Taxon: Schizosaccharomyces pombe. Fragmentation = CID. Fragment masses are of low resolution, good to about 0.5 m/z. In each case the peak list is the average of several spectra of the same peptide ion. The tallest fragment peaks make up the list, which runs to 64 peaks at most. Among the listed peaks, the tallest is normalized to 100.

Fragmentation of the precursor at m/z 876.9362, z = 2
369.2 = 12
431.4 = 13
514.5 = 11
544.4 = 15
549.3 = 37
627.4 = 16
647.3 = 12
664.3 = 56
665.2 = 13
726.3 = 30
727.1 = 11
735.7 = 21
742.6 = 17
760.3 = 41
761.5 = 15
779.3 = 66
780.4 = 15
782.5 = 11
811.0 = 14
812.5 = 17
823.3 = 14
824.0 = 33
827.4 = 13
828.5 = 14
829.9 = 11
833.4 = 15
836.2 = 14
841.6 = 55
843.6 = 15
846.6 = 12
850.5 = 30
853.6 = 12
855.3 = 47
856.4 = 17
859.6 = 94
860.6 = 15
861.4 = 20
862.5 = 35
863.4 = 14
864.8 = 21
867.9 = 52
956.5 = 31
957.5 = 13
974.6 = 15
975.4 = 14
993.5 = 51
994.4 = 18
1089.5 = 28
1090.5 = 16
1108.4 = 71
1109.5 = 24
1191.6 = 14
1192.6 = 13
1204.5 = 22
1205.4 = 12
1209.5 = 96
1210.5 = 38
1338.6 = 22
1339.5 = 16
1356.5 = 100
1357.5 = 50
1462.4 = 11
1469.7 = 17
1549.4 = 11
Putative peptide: IGIIFTDLTDDGSNSGK (99%)
Calculated monoisotopic mass: 1751.8578 Da
Share of listed intensity explained: 57%
Bond coverage: 8 of 16
Taxon: Schizosaccharomyces pombe
Order not shown by the fragments: I1-I3, L8-T9, G12-K17
Identified fragments:
y6: 549.3
y7: 664.3
y8: 779.3
y10: 993.5
y11: 1108.4
y12: 1209.5
y13: 1356.5
y14: 1469.7
b5: 544.4
b7: 760.3
b9: 974.6
b10: 1089.5
b11: 1204.5
y7-NH3: 647.3
y13-H2O: 1338.6
b6-H2O: 627.4
b9-H2O: 956.5
a4: 369.2
p-H2O++: 867.9
y7 13C: 665.2
y8 13C: 780.4
b9-H2O 13C: 957.5
y10 13C: 994.4
b10 13C: 1090.5
y11 13C: 1109.5
b11 13C: 1205.4
y12 13C: 1210.5
y13-H2O 13C: 1339.5
y13 13C: 1357.5